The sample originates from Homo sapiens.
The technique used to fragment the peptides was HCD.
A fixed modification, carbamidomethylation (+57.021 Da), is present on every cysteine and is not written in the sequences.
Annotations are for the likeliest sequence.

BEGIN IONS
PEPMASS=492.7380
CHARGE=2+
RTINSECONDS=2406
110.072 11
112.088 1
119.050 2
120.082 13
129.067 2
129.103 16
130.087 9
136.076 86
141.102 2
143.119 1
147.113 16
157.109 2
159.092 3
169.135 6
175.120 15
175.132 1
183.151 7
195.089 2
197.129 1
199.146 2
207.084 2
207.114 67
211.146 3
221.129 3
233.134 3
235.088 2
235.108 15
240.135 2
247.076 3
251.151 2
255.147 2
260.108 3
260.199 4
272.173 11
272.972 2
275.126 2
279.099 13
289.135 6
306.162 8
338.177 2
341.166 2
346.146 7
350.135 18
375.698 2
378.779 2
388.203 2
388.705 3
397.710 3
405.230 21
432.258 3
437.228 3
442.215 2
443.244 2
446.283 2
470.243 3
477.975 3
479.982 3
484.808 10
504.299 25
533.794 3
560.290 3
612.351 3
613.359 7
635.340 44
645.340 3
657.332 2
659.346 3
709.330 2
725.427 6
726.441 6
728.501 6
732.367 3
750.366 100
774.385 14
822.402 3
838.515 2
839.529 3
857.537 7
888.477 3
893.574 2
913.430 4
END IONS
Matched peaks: 112.09 [R-NH3 immonium]; 136.08 [Y immonium]; 157.11 [y1-H2O]; 175.12 [y1]; 199.15 [internal VV]; 207.11 [a2]; 235.11 [b2]; 247.08 [internal DM]; 279.10 [internal YD]; 289.14 [y2-NH3]; 306.16 [y2]; 346.15 [internal DMV]; 350.14 [b3]; 388.20 [y3-NH3]; 405.23 [y3]; 504.30 [y4]; 635.34 [y5]; 750.37 [y6]; 913.43 [y7]
Top candidate: AYDMVVMR
Confidence in the match: 99%
Mods: none | Source protein: Synaptonemal complex central element protein 3 (SYCE3, A1L190) | Residues: 43-50 | Observed mass: 983.461 Da